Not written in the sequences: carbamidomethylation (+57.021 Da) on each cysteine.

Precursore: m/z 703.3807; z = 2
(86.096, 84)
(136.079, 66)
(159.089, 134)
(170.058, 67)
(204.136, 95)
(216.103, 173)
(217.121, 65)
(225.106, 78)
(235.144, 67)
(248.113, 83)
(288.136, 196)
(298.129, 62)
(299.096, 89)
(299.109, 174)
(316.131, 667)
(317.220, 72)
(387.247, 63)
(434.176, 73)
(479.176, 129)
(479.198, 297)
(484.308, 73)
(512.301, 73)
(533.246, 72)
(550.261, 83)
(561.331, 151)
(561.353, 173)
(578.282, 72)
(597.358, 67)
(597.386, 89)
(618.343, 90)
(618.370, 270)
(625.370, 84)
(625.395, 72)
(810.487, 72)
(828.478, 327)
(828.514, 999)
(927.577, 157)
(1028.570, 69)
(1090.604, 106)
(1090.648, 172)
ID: WEYVPLGPFLGK (prob. 99%)
Modifications: none | Elemental formula: C71H100N14O16 | Calculated mass: 1404.7442 Da | Bonds covered: 7 of 11 | Protein match: Fumarylacetoacetase (FAH, P16930) | Position in protein: 242-253 | Neutral mass: 1404.747 Da | Order not fixed by the main ion series: W1-E2, P5-L6, P8-F9, G11-K12
Explained peaks: 204.136 [y2 +GK], 317.220 [y3 +L], 561.331 [y5 +PF], 618.370 [y6 +G], 828.514 [y8 +PL], 927.577 [y9 +V], 1090.648 [y10 +Y], 316.131 [b2 +WE], 479.198 [b3 +Y], 288.136 [a2], 86.096 [immonium L/I], 136.079 [immonium Y], 159.089 [immonium W]

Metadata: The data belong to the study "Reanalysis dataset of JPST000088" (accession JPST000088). The sample was obtained from Homo sapiens. Digested with trypsin. MS/MS acquired on TripleTOF 5600.